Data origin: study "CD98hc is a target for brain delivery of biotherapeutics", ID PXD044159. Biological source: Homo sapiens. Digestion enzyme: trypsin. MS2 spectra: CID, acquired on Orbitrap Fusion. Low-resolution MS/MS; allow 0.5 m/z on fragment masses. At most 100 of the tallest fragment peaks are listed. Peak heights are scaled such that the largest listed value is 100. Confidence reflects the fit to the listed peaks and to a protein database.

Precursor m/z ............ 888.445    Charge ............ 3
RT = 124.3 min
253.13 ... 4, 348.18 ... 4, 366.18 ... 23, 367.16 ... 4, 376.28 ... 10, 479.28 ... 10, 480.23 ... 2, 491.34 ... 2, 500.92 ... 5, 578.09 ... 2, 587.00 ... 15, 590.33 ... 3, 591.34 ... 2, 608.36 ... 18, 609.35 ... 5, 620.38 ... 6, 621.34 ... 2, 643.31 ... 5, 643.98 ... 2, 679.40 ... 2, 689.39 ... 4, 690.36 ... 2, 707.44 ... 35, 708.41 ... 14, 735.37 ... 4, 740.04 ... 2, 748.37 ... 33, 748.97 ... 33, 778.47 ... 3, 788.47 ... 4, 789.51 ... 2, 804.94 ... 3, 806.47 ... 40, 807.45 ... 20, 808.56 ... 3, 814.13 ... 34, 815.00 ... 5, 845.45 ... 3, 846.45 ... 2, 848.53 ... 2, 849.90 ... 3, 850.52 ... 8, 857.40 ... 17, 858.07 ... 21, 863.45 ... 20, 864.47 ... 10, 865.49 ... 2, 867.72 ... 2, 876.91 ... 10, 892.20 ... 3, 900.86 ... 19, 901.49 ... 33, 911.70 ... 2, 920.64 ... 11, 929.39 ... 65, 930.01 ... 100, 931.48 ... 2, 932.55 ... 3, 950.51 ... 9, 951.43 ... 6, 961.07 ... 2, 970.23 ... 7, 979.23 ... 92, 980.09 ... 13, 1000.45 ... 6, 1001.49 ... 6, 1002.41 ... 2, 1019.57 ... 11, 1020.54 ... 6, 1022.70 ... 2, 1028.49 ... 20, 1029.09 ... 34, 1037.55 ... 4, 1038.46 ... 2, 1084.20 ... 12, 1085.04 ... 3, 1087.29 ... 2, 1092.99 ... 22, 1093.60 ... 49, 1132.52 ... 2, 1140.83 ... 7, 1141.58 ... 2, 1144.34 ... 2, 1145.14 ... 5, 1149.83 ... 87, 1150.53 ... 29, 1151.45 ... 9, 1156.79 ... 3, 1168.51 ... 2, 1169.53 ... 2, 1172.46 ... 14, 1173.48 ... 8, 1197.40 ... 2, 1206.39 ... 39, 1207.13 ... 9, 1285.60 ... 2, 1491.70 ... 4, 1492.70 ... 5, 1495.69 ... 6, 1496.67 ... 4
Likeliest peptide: DHIIEVVGSSMPLIGDHQDEDK(+229.16) [0.99]
Mods: a TMT 6/10/11-plex tag on K22
Molecular formula: C111[13C]4H184N29[15N]O40S
Calculated monoisotopic mass: 2662.3111 Da
Explained intensity: 67%
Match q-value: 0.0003
Protein match: Synapsin-1 (SYN1, P17600)
Location: 382-403
Organism: Homo sapiens
Peaks accounted for:
- 253.13: b2
- 348.18: b3-H2O
- 366.18: b3
- 367.16: b3 13C
- 376.28: y1
- 479.28: b4
- 480.23: b4 13C
- 491.34: y2
- 500.92: y6++
- 587.00: y8++
- 590.33: b5-H2O
- 608.36: b5
- 609.35: b5 13C
- 620.38: y3
- 621.34: y3 13C
- 643.31: y9++
- 679.40: a6
- 689.39: b6-H2O
- 690.36: b6-H2O 13C
- 707.44: b6
- 708.41: b6 13C
- 735.37: y4
- 748.37: y11++
- 778.47: a7
- 788.47: b7-H2O
- 789.51: b7-H2O 13C
- 806.47: b7
- 807.45: b7 13C
- 814.13: y12++
- 857.40: y13++
- 863.45: y5 or b8
- 900.86: y14++ or b17++
- 920.64: y15-H2O++
- 929.39: y15++
- 932.55: b9-H2O
- 950.51: b9
- 951.43: b9 13C
- 979.23: y16++
- 1000.45: y6
- 1019.57: b10-H2O or y17-H2O++
- 1028.49: y17++
- 1037.55: b10
- 1038.46: b10 13C
- 1084.20: y18-H2O++
- 1092.99: y18++
- 1149.83: y19++
- 1150.53: b11-H2O
- 1151.45: b11-H2O 13C
- 1168.51: b11
- 1172.46: y8
- 1173.48: y8 13C
- 1206.39: y20++
- 1285.60: y9
- 1491.70: b14
- 1495.69: y11
- 1496.67: y11 13C